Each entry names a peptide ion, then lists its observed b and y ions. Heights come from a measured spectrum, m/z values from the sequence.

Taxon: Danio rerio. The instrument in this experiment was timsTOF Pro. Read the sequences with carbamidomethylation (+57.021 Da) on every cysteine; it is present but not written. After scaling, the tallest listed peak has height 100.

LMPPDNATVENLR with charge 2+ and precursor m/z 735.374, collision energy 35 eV
342.185=75 "b3"
402.246=86 "y3"
531.289=53 "y4"
731.405=61 "y6"
802.442=73 "y7"
840.392=27 "b8"
916.485=18 "y8"
1031.512=18 "y9"
1128.564=100 "y10"
1225.617=80 "y11"

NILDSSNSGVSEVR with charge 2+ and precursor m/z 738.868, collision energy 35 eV
228.134=100 "b2"
274.187=38 "y2"
341.218=30 "b3"
403.230=48 "y3"
456.245=27 "b4"
490.262=27 "y4"
543.277=9 "b5"
589.330=32 "y5"
630.309=7 "b6"
646.352=39 "y6"
733.384=33 "y7"
744.352=9 "b7"
831.384=31 "b8"
847.427=67 "y8"
934.459=9 "y9"
1021.491=23 "y10"
1074.506=19 "b11"
1136.518=53 "y11"
1249.602=16 "y12"

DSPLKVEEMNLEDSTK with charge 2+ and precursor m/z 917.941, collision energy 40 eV
300.119=87 "b3"
335.193=70 "y3"
413.203=63 "b4"
450.219=81 "y4"
579.262=46 "y5"
640.366=19 "b6"
692.346=41 "y6"
769.409=46 "b7"
898.452=100 "b8"
937.430=83 "y8"
1195.515=17 "y10"
1294.583=20 "y11"

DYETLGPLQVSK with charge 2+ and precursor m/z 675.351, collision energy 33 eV
279.098=25 "b2"
333.213=47 "y3"
408.140=39 "b3"
461.272=15 "y4"
509.188=28 "b4"
622.272=6 "b5"
671.409=100 "y6"
728.430=23 "y7"
841.514=25 "y8"
942.562=6 "y9"
1017.489=10 "b9"
1071.604=23 "y10"
1116.557=15 "b10"

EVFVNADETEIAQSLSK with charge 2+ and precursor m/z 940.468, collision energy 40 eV
347.229=24 "y3"
376.187=49 "b3"
434.261=28 "y4"
475.255=32 "b4"
562.320=11 "y5"
589.298=51 "b5"
633.357=11 "y6"
660.335=100 "b6"
746.441=80 "y7"
775.362=81 "b7"
875.483=27 "y8"
1005.452=84 "b9"
1105.573=11 "y10"
1220.600=15 "y11"
1247.579=67 "b11"
1291.638=15 "y12"

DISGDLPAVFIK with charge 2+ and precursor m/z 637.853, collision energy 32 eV
229.118=18 "b2"
260.197=32 "y2"
316.150=26 "b3"
373.172=30 "b4"
407.265=67 "y3"
488.199=23 "b5"
506.334=46 "y4"
577.371=25 "y5"
601.283=5 "b6"
674.424=100 "y6"
698.336=25 "b7"
769.373=12 "b8"
787.508=61 "y7"
868.441=26 "b9"
902.535=14 "y8"
959.556=52 "y9"
1015.509=7 "b10"
1046.588=63 "y10"
1128.594=16 "b11"

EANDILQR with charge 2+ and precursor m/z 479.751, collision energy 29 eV
303.178=14 "y2"
315.130=2 "b3"
416.262=100 "y3"
430.157=3 "b4"
529.346=45 "y4"
543.241=2 "b5"
644.373=32 "y5"
656.325=4 "b6"
758.416=18 "y6"
829.453=4 "y7"

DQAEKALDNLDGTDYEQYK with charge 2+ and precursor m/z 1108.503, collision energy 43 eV
244.093=35 "b2"
310.176=67 "y2"
315.130=78 "b3"
438.235=37 "y3"
444.173=15 "b4"
567.277=100 "y4"
572.267=55 "b5"
643.305=77 "b6"
730.341=18 "y5"
756.389=45 "b7"
871.416=63 "b8"
1003.437=37 "y8"
1098.543=42 "b10"
1118.464=15 "y9"
1573.702=35 "y13"

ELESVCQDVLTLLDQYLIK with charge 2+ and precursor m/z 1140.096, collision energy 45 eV
243.134=80 "b2"
260.197=36 "y2"
372.177=47 "b3"
373.281=80 "y3"
459.209=56 "b4"
536.344=66 "y4"
558.277=100 "b5"
664.403=14 "y5"
718.308=54 "b6"
779.430=66 "y6"
846.366=53 "b7"
892.514=39 "y7"
961.393=30 "b8"
1005.598=59 "y8"
1060.462=71 "b9"
1106.646=50 "y9"
1173.546=73 "b10"
1219.730=53 "y10"
1274.593=14 "b11"
1318.798=39 "y11"

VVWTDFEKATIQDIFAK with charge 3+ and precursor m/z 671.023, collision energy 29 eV
365.218=69 "y3"
385.223=100 "b3"
478.302=11 "y4"
486.271=42 "b4"
593.329=26 "y5"
705.885=24 "y12++"
709.869=29 "b12++"
721.388=31 "y6"
763.398=49 "y13++"
813.922=51 "y14++"
834.472=69 "y7"
906.962=51 "y15++"
956.496=28 "y16++"
1006.557=64 "y9"

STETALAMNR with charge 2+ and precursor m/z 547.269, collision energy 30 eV
289.162=12 "y2"
419.177=53 "b4"
420.202=58 "y3"
491.239=91 "y4"
603.298=83 "b6"
604.324=100 "y5"
675.361=42 "y6"
776.408=56 "y7"
905.451=13 "y8"
1006.499=48 "y9"